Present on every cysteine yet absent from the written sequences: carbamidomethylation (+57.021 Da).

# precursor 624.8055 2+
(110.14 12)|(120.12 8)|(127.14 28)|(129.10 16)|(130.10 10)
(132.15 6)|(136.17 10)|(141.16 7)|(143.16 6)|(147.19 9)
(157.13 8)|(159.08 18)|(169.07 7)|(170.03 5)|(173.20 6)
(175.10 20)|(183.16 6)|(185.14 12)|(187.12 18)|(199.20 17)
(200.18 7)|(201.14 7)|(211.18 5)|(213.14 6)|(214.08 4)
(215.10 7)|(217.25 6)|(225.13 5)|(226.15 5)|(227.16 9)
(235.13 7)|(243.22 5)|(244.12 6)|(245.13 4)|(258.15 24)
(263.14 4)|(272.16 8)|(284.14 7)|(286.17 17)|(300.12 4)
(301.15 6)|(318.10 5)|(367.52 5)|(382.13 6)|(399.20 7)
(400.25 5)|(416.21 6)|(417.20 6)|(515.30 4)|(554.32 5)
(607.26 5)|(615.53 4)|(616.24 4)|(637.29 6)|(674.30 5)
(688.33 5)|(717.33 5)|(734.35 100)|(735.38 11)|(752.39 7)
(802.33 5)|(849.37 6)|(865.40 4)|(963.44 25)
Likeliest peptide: VWNDPGYLER (confidence 0.99)
PTMs: none
Share of listed intensity explained: 43%
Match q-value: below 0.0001
Observed mass: 1247.596 Da
Order not shown by the fragments: V1-W2, G6-E9
Ion assignments: y6 = 734.35; y8 = 963.44; a2 = 258.15; y1 = 175.10; immonium W = 159.08; b2 = 286.17; y6 M+1 = 735.38; immonium Y = 136.17; y1-H2O = 157.13; y3-H2O = 399.20; y7 = 849.37; b3-H2O = 382.13; y5 = 637.29; y6-NH3 = 717.33; b4 = 515.30

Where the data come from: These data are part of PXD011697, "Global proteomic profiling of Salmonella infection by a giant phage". Organism of origin: Salmonella phage SPN3US. Sample conditions: material: cells; medium: M9CA medium with glucose. Proteolytic enzyme: trypsin. The peptides were measured on Orbitrap Fusion Lumos. Expect fragment mass errors of up to 0.5 m/z.